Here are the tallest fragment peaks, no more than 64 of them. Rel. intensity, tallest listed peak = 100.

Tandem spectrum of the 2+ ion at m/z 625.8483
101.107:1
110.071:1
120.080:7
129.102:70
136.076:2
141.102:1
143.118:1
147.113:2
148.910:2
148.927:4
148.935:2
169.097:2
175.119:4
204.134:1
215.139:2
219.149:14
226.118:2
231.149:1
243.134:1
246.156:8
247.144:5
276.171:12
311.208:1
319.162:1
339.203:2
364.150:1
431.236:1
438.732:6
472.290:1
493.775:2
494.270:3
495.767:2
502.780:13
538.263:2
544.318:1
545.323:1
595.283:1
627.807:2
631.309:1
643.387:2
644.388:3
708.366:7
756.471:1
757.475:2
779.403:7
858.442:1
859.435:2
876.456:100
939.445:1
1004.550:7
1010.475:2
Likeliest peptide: VFKPAGIYEAR, high
Formula: C59H91N15O15; Calculated mass: 1249.6819 Da; Error: +0.1 ppm; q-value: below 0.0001; Observed mass: 1249.682 Da; Order not shown by the fragments: V1-F2, G6-I7, Y8-E9
Marked peaks: {"101.107": "immonium K", "120.080": "immonium F", "136.076": "immonium Y", "141.102": "int(PA-28)", "169.097": "int(PA)", "175.119": "y1", "219.149": "a2", "226.118": "int(PAG)", "246.156": "y2", "247.144": "b2", "276.171": "int(FK)", "339.203": "int(PAGI)", "364.150": "int(YEA)", "438.732": "y8(2+)", "472.290": "b4", "493.775": "y9-18(2+)", "494.270": "b9-18(2+)", "502.780": "y9(2+)", "538.263": "y4", "631.309": "int(PAGIYE)", "708.366": "y6", "779.403": "y7", "858.442": "y8-18", "859.435": "y8-17", "876.456": "y8", "1004.550": "y9"}

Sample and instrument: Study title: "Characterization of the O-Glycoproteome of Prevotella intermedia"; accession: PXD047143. Organism: Prevotella intermedia ATCC 25611 = DSM 20706. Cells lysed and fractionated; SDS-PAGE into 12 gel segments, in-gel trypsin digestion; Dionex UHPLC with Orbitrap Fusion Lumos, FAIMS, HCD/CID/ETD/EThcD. Sample conditions: strain: ATCC 25611. The proteins underwent trypsin digestion. Tandem mass spectra were obtained on Orbitrap Fusion Lumos.